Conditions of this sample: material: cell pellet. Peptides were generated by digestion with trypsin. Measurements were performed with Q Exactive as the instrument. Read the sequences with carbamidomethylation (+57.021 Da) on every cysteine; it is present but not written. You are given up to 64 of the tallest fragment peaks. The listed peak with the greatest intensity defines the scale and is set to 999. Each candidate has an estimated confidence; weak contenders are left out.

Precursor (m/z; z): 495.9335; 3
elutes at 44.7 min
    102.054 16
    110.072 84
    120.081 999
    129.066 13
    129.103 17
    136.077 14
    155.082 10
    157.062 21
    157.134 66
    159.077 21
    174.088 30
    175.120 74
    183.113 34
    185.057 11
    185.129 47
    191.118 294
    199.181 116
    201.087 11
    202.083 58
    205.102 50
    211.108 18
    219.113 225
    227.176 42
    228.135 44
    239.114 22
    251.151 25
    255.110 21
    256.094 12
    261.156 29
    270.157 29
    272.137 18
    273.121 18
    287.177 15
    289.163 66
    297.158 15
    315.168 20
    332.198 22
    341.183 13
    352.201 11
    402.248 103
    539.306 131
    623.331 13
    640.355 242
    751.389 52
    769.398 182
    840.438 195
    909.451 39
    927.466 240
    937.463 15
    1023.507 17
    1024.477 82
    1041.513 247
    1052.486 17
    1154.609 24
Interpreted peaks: [(120.081, "imm F"), (191.118, "a2"), (1041.513, "y9"), (640.355, "y5"), (927.466, "y8"), (219.113, "b2"), (840.438, "y7"), (769.398, "y6"), (539.306, "y4"), (199.181, "internal-LL-CO"), (402.248, "y3"), (110.072, "imm H"), (1024.477, "y9-NH3"), (175.120, "y1"), (289.163, "y2"), (157.134, "internal-AL-CO"), (202.083, "internal-NS"), (751.389, "y6-H2O"), (185.129, "internal-AL"), (228.135, "internal-LN"), (227.176, "internal-LL"), (909.451, "y8-H2O"), (174.088, "internal-NS-CO"), (270.157, "y4^2"), (251.151, "internal-HL"), (239.114, "internal-TH"), (332.198, "b3"), (255.110, "internal-NSA-H2O"), (159.077, "internal-SA"), (315.168, "internal-LNS"), (273.121, "internal-NSA"), (272.137, "y2-NH3"), (1023.507, "y9-H2O"), (102.054, "imm E"), (297.158, "internal-LNS-H2O"), (623.331, "y5-NH3"), (352.201, "internal-THL"), (201.087, "internal-AE")]
Candidates, best first:
* FALLNSAETHLNR	0.99
Chemical formula: C65H104N20O20
Matched intensity: 93%
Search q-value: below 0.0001
Source protein: VWFA domain-containing protein (HMPREF9195_01818, A0AA87NQQ6)
Order not fixed by the main ion series: F1-A2